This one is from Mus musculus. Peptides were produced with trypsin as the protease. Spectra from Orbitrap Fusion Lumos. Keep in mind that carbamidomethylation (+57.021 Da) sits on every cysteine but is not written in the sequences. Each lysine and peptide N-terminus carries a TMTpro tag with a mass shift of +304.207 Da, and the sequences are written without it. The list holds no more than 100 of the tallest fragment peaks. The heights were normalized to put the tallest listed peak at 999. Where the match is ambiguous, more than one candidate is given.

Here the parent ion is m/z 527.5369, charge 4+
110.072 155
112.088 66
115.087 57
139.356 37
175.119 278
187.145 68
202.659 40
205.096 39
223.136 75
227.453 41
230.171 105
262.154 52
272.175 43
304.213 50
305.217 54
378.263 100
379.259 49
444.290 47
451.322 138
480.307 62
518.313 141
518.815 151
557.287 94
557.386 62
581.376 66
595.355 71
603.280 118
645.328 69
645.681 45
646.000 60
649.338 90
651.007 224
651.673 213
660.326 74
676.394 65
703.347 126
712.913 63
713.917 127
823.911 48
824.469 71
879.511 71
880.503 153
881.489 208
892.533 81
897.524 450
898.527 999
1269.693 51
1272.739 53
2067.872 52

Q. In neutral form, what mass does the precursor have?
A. The value is 2106.118 Da, the product of (m/z − 1.00728) and 4.

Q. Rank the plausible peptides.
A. RLQSIGTENTEENRR
Assignment confidence: very high, 99%
Alternatives: none

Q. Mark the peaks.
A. 175.119 [y1], 703.347 [y5], 603.280 [y10++], 557.287 [y4-NH3], 223.136 [y3++], 595.355 [b8++], 112.088 [Imm-R-NH3], 480.307 [b6++], 305.217 [cleaved tag], 823.911 [y14++]